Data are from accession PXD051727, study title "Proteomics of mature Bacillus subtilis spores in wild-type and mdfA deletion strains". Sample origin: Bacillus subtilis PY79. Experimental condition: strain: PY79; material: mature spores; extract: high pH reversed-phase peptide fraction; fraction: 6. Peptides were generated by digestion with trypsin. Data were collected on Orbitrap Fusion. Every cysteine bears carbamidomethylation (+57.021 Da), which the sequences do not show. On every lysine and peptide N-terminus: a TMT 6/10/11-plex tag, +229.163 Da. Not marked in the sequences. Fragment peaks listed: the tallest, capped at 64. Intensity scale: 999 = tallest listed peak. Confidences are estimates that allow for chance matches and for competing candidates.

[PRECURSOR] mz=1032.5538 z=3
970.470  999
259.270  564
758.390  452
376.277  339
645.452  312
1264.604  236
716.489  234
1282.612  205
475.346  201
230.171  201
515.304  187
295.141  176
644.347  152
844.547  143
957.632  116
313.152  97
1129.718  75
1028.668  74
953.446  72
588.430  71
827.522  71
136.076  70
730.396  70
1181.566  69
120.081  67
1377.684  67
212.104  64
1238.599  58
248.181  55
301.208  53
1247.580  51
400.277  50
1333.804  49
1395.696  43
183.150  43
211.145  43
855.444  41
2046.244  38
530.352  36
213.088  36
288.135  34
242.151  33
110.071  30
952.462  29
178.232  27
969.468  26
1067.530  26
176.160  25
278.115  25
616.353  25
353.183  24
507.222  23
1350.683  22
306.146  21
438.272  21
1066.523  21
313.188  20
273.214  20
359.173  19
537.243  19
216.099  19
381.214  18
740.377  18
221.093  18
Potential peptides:
- AVDENPDPNTIFGYGFTALQAGLVK: 0.99
PTMs: only the fixed ones
Theoretical neutral mass: 3094.6381 Da
Precursor mass error: +0.5 ppm
Backbone bonds with an ion: 21 of 24
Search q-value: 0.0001
From protein: TPR repeat-containing protein YpiA (ypiA, P54389)
Position in protein: 197-221
Species: Bacillus subtilis
Order not shown by the fragments: F12-Y14, G15-F16
Fragment matches: 120.081 immonium F, 136.076 immonium Y, 212.104 internal NP, 213.088 internal PD, 216.099 internal NT, 221.093 internal GY, 230.171 tag ion, 242.151 internal LQ, 273.214 a1, 278.115 internal GYG, 288.135 internal GFT-H2O, 295.141 internal PNT-H2O, 301.208 b1, 306.146 internal GFT, 313.152 internal PNT, 313.188 internal ALQ, 376.277 y1, 400.277 b2, 475.346 y2, 515.304 b3, 588.430 y3, 616.353 a4, 644.347 b4, 645.452 y4, 716.489 y5, 730.396 a5, 740.377 b5-H2O, 758.390 b5, 827.522 y6-NH3, 844.547 y6, 855.444 b6, 952.462 b7-H2O, 953.446 b7-NH3, 957.632 y7, 970.470 b7, 1028.668 y8, 1067.530 b8, 1129.718 y9, 1181.566 b9, 1264.604 b10-H2O, 1282.612 b10, 1333.804 y11, 1377.684 b11-H2O, 1395.696 b11